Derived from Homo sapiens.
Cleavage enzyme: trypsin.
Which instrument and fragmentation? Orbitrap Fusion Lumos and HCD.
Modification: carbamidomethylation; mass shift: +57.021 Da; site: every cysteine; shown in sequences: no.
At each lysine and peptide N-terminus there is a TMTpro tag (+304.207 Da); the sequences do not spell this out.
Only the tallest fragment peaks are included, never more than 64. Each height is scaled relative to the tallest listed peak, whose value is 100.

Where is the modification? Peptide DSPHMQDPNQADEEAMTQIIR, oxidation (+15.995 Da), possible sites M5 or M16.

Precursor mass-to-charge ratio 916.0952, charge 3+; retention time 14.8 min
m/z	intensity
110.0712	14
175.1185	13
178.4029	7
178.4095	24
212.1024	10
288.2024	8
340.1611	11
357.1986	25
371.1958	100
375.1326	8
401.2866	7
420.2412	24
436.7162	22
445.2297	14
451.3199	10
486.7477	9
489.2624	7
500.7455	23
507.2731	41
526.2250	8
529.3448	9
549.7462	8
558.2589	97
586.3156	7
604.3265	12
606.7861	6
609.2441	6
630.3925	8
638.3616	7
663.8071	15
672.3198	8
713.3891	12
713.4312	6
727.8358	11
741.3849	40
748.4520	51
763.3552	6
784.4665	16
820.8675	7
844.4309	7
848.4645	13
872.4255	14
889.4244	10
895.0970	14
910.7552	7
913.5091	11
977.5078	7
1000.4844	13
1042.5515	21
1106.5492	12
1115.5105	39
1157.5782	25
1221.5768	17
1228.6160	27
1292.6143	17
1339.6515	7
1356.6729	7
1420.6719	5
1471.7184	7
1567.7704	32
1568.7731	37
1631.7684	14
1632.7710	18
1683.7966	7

A fit to b6++ at 500.7455, b7++ at 558.2589 and b7+ at 1115.5105 is obtained with M16 and not with M5. The modification lies on M16, hence DSPHMQDPNQADEEAM(+15.99)TQIIR.

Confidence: firm, 99%
Fragment annotation:
110.07	H immonium
175.12	y1+
212.10	int. PN
288.20	y2+
340.16	int. PNQ
371.20	b4++
375.13	int. MQD
401.29	y3+
420.24	b1+
436.72	b5++
489.26	y8++
500.75	b6++
507.27	b2+
526.23	int. PNQAD
529.34	y4+
549.75	b7-NH3++
558.26	b7++
586.32	b3-H2O+
604.33	b3+
606.79	b8++
609.24	int. PHMQD
630.39	y5+
663.81	b9++
713.39	a4+
713.43	y6-CH4SO+
727.84	b10++
741.38	b4+
763.36	b11++
784.47	y7-CH4SO+
820.87	b12++
844.43	a5+
848.46	y7+
872.43	b5+
913.51	y8-CH4SO+
977.51	y8+
1000.48	b6+
1042.55	y9-CH4SO+
1106.55	y9+
1115.51	b7+
1157.58	y10-CH4SO+
1221.58	y10+
1228.62	y11-CH4SO+
1292.61	y11+
1356.67	y12-CH4SO+
1420.67	y12+
1567.77	y14-CH4SO+
1568.77	y14-CH4SO+ 13C
1631.77	y14+
1632.77	y14+ 13C